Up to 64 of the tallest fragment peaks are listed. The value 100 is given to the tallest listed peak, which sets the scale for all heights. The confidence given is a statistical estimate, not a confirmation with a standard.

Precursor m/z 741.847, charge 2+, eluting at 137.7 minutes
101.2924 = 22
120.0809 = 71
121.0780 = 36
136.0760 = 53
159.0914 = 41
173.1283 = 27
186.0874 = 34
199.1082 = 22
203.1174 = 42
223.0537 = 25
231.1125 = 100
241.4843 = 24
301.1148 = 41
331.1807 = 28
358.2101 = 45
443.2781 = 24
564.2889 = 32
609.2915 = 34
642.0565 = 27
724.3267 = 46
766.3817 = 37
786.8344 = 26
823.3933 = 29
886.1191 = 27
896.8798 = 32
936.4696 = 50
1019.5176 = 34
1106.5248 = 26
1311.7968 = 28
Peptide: GQDVM[+15.9949]IVDEFTGR
Confidence: near certain, 99%
Formula: C62H99N17O23S | Explained intensity: 32% | Cleavages seen: 6 of 12 | Protein match: Protein translocase subunit SecA (LOC112273257, A0A2K1IU82) | Location: 461-473 | Order not shown by the fragments: G1-Q2, V4-M5, E9-R13
What each peak is: y5 (609.2915), y6 (724.3267), y7 (823.3933), y8 (936.4696), b2 (186.0874), b3 (301.1148), y9-CH4SO (1019.5176), imm(F) (120.0809)

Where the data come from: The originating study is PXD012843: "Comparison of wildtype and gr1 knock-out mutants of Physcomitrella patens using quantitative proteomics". The sample derives from Physcomitrium patens. Digested with trypsin. Acquired on Q Exactive with HCD.